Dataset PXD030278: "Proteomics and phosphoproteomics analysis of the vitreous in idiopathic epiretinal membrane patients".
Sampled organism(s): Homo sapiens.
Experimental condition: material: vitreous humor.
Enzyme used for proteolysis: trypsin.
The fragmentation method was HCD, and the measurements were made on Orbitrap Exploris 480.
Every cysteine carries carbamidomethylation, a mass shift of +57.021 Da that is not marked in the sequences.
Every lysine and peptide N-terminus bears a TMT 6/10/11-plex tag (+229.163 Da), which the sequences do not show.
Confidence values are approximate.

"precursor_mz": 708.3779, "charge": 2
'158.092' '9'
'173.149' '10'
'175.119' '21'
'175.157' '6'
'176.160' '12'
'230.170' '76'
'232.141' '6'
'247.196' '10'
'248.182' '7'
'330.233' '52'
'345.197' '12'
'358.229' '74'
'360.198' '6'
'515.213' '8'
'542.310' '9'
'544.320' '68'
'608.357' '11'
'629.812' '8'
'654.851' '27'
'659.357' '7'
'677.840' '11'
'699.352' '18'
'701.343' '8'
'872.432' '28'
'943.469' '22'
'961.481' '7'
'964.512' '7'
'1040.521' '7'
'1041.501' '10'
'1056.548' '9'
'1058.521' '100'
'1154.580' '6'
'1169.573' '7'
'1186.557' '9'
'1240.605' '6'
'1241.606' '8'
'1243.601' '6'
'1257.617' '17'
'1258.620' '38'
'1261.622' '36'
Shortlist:
- QPSSQDALQGR - firm
Mods: only the fixed ones; Elemental formula: C55[13C]4H99N18[15N]O21; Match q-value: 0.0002; Source protein: Inactive tyrosine-protein kinase 7 (PTK7, Q13308); Protein positions: 37-47; Organism: Homo sapiens; Observed mass: 1414.741 Da; Residues the ladder does not order: P2-S3, S4-D6
Ions assigned: 175.119 (y(1)), 232.141 (y(2)), 360.198 (y(3)), 544.320 (y(5)), 1058.521 (y(10)), 358.229 (b(1)), 542.310 (b(3)), 872.432 (b(6)), 943.469 (b(7)), 1056.548 (b(8)), 158.092 (y(1)-NH3), 1040.521 (y(10)-H2O), 1041.501 (y(10)-NH3), 330.233 (a(1)), 230.170 (tag ion)